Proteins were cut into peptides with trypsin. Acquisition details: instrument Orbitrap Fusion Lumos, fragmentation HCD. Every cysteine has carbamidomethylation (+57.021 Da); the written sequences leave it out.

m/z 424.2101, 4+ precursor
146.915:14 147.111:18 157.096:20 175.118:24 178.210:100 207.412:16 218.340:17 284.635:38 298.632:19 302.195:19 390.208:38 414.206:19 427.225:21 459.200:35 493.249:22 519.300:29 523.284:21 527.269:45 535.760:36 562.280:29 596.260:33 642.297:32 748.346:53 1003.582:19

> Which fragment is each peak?
y1 = 175.118, b5^2+ = 298.632, y3 = 390.208, b4 = 459.200, y7^2+ = 493.249, y4 = 527.269, b5 = 596.260, y5 = 642.297

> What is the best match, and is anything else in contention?
HYTGHLTK(+114.04)DHQSR
Reliability: very high

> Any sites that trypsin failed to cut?
Missed sites: 0.